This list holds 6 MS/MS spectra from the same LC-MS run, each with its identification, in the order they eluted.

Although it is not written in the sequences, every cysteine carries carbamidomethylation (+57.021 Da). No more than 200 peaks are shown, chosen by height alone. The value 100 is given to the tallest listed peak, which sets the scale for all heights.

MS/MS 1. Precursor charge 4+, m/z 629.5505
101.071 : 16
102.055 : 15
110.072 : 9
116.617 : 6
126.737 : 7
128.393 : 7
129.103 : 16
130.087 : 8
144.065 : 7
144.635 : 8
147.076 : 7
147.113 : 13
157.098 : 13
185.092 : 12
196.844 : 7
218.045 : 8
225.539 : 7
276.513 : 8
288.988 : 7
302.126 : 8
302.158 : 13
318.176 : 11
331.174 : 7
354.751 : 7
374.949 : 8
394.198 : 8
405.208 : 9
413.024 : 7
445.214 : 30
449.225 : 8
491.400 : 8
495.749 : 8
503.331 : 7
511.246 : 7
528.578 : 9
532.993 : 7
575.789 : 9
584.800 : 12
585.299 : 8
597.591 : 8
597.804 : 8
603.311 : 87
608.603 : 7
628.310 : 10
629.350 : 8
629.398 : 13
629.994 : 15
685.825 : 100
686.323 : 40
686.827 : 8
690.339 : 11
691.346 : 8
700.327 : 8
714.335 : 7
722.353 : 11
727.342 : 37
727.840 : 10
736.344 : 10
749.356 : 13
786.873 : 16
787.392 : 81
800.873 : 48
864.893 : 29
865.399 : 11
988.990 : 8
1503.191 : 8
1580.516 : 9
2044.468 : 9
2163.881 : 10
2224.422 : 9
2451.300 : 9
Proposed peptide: RSSNPPARSQSSDTEQPSPTSGGGK
Conf.: 99%
Share of listed intensity explained: 67%
Neutral mass: 2514.173 Da
Order not shown by the fragments: R1-S3, P5-S11, S12-D13, P19-T20
Explained peaks:
mz,ion
147.11,y1
318.18,y4
405.21,y5
603.31,y7
302.16,y7(2+)
690.34,y8
787.39,y9
394.20,y9(2+)
331.17,b3
445.21,b4
584.80,b11(2+)
685.83,b13(2+)
736.34,b14(2+)
800.87,b15(2+)
864.89,b16(2+)
129.10,y1-18
130.09,y1-17
449.23,y10-18(2+)
575.79,b11-18(2+)
727.34,b14-18(2+)
157.10,int PS-28
185.09,int PS
101.07,Q immonium
102.06,E immonium
585.30,b11(2+) isotope
686.32,b13(2+) isotope
686.83,b13(2+) 2nd isotope
691.35,y8 isotope
727.84,b14-18(2+) isotope
865.40,b16(2+) isotope

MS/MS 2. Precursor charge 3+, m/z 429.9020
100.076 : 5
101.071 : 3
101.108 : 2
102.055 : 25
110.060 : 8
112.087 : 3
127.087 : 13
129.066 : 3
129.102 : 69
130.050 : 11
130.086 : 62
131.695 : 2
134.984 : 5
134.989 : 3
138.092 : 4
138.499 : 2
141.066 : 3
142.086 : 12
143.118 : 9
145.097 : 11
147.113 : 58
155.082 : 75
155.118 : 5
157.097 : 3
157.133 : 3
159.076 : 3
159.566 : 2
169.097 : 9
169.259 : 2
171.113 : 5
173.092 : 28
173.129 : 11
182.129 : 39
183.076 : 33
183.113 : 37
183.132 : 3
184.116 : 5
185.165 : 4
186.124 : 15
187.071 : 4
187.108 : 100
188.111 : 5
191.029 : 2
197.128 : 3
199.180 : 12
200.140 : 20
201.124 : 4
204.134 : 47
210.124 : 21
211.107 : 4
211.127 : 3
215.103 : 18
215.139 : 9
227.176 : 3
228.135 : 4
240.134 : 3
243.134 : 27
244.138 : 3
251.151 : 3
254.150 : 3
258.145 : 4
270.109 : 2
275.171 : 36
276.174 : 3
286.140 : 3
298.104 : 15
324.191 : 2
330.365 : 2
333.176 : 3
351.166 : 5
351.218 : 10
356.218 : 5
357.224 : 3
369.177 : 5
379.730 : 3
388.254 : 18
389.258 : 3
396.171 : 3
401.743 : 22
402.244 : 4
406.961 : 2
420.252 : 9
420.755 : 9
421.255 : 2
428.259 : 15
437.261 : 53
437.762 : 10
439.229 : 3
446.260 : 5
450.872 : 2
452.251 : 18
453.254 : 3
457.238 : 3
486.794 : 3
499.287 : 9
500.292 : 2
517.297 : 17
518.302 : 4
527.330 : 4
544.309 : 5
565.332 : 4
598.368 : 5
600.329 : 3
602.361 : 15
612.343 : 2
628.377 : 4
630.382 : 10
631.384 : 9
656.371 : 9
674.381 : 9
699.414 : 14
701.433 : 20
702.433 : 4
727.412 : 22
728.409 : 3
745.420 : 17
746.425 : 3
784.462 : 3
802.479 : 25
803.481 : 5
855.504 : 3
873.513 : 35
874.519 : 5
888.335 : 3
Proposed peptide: EADVATVRLGEK
Conf.: 99%
Share of listed intensity explained: 38%
Neutral mass: 1286.684 Da
Order not shown by the fragments: E1-A2, G10-E11
Explained peaks:
mz,ion
147.11,y1
333.18,y3
446.26,y4
602.36,y5
701.43,y6
351.22,y6(2+)
802.48,y7
401.74,y7(2+)
873.51,y8
437.26,y8(2+)
486.79,y9(2+)
544.31,y10(2+)
129.10,y1-18
130.09,y1-17
258.15,y2-18
784.46,y7-18
855.50,y8-18
428.26,y8-18(2+)
183.08,b2-18
298.10,b3-18
102.06,a1
173.09,a2
286.14,int ADV
357.22,int TVR
101.11,K immonium
112.09,R-17 immonium
402.24,y7(2+) isotope
437.76,y8(2+) isotope
702.43,y6 isotope
803.48,y7 isotope
874.52,y8 isotope

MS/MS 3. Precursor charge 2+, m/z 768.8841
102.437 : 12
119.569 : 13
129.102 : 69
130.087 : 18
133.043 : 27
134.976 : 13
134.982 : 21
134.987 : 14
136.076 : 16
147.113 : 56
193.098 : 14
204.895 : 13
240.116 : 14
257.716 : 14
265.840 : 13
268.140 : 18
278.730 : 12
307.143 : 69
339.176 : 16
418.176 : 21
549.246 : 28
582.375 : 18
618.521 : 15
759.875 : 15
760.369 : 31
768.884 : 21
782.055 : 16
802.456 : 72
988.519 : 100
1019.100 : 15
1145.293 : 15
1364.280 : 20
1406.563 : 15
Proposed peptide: QRALLGYADNQCK
Conf.: 90%
Share of listed intensity explained: 71%
Neutral mass: 1535.754 Da
Order not shown by the fragments: Q1-L5, G6-Y7, A8-D9, N10-Q11
Explained peaks:
mz,ion
147.11,y1
307.14,y2
549.25,y4
582.38,b5
802.46,b7
988.52,b9
129.10,y1-18
130.09,y1-17
418.18,y3-17
268.14,b2-17
339.18,b3-17
759.88,precursor-18(2+)
760.37,precursor-17(2+)
768.88,precursor(2+)
133.04,C(cam) immonium
136.08,Y immonium

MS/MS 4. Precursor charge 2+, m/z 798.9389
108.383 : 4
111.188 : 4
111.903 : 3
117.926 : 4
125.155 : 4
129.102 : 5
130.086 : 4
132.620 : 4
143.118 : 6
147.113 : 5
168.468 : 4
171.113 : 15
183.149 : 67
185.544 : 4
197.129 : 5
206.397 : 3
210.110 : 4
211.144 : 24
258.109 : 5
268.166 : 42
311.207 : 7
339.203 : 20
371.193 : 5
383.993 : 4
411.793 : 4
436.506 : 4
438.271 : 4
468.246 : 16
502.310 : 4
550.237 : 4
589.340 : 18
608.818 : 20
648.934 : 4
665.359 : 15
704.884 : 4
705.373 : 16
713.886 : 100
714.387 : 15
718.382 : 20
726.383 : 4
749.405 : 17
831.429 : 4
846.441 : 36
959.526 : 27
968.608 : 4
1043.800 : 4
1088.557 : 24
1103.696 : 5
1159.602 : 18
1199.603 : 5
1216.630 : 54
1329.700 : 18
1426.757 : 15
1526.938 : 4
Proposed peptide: VAPLGAELQESARQK
Conf.: 99%
Share of listed intensity explained: 84%
Neutral mass: 1595.863 Da
Order not shown by the fragments: A6-E7, A12-Q14
Explained peaks:
mz,ion
147.11,y1
502.31,y4
589.34,y5
718.38,y6
846.44,y7
959.53,y8
1159.60,y10
1216.63,y11
608.82,y11(2+)
1329.70,y12
665.36,y12(2+)
1426.76,y13
713.89,y13(2+)
749.41,y14(2+)
171.11,b2
268.17,b3
438.27,b5
129.10,y1-18
130.09,y1-17
1199.60,y11-17
704.88,y13-18(2+)
705.37,y13-17(2+)
143.12,a2
183.15,int PL-28
211.14,int PL
258.11,int QE
339.20,int APLG
371.19,int ELQ
468.25,int PLGAE
714.39,y13(2+) isotope

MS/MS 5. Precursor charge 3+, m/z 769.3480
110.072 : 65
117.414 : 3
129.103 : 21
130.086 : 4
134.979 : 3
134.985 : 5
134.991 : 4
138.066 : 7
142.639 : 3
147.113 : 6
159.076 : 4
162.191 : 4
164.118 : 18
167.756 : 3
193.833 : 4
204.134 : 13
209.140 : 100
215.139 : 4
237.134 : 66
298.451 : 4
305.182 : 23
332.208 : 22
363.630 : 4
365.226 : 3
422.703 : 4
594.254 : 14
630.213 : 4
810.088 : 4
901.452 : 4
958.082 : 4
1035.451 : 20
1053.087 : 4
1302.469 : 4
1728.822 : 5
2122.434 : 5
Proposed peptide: HVLTGSADNSCRLWDCETGK
Conf.: 90%
Share of listed intensity explained: 78%
Neutral mass: 2305.022 Da
Order not shown by the fragments: H1-V2, L3-D15, C16-E17
Explained peaks:
mz,ion
147.11,y1
204.13,y2
305.18,y3
594.25,y5
1035.45,y18(2+)
237.13,b2
129.10,y1-18
130.09,y1-17
332.21,b3-18
209.14,a2
159.08,int TG
215.14,int LT
110.07,H immonium

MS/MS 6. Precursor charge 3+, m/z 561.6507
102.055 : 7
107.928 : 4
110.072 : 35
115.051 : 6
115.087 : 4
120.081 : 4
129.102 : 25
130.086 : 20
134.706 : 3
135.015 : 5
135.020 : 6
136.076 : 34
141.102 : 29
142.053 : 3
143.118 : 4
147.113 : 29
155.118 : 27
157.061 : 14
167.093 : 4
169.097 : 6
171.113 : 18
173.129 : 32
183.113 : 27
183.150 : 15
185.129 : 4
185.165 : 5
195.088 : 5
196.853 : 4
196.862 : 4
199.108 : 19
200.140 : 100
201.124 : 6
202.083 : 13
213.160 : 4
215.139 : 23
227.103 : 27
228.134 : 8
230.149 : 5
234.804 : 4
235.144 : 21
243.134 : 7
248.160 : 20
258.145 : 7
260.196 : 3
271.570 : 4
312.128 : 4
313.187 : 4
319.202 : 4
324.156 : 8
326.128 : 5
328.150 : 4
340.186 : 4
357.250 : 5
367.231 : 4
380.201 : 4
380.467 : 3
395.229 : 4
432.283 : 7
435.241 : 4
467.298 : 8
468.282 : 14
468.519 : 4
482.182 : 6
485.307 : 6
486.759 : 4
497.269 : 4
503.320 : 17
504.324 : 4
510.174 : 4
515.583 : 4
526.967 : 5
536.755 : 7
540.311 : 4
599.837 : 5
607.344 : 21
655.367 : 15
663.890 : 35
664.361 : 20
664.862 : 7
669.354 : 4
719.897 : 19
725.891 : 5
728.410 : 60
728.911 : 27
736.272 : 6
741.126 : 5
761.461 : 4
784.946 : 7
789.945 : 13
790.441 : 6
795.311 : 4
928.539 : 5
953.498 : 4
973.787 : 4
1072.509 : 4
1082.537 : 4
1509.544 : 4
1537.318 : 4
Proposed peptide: NIELAVMRRDQPLK
Conf.: 99%
Share of listed intensity explained: 37%
Neutral mass: 1681.930 Da
Order not shown by the fragments: A5-D10
Explained peaks:
mz,ion
147.11,y1
260.20,y2
357.25,y3
485.31,y4
607.34,y10(2+)
663.89,y11(2+)
728.41,y12(2+)
784.95,y13(2+)
228.13,b2
129.10,y1-18
130.09,y1-17
467.30,y4-18
468.28,y4-17
655.37,y11-17(2+)
719.90,y12-17(2+)
200.14,a2
102.06,E immonium
728.91,y12(2+) isotope

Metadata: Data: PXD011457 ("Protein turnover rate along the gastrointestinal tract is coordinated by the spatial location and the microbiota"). The biological material was derived from Mus musculus. Experimental condition: fraction: SAX fraction pH 11. The peptides come from proteins digested with trypsin. For these spectra the fragmentation method was HCD.